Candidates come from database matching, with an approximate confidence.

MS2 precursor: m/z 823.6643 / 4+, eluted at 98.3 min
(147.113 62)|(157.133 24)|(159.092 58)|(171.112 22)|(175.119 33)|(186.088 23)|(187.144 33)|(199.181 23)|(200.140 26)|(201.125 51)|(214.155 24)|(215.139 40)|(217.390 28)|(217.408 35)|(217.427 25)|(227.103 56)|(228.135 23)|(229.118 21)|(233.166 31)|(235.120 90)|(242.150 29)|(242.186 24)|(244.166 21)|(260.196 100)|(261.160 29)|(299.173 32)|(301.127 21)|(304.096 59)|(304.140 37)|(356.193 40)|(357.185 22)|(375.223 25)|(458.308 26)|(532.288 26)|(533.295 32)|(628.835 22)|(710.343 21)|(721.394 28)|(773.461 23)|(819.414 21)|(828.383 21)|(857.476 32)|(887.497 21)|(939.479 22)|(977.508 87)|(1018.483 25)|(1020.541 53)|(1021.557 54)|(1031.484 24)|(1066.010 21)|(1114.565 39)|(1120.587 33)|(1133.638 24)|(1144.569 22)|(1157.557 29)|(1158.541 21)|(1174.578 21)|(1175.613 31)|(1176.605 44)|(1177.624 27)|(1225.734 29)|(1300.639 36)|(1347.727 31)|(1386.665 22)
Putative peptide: HPELPLAVYHVSGEFAMLWHGAQAGAFDLK 90%
Error: -1.6 ppm | Bonds covered: 11 of 29 | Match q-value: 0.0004 | Residues whose order the peaks leave open: H1-P2, E3-V8, H10-V11, S12-L18, G21-Q23, A24-F27
Labelled peaks: 147.113 y1 +K; 260.196 y2 +L; 375.223 y3 +D; 721.394 y7; 977.508 y10 +GAQ; 1114.565 y11 +H; 1300.639 y12 +W; 1018.483 y19++; 235.120 b2 +HP; 857.476 b8; 1020.541 b9 +Y; 628.835 b11++ +HV; 242.186 y2-H2O; 819.414 precursor-NH3++++; 159.092 imm W

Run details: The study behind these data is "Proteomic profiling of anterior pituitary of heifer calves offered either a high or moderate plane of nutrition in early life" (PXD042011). The sample comes from Bos taurus. Frozen pituitary tissue was bead-homogenised and the protein extracted, then digested with the PreOmics iST kit. Label-free LC-MS/MS used an M-Class UPLC coupled to a Q Exactive HF-X in random order. Proteins were quantified with MaxQuant. Conditions of this sample: material: anterior pituitary; time: 21 weeks of age. For digestion, trypsin was used. Note that fragmentation was by HCD.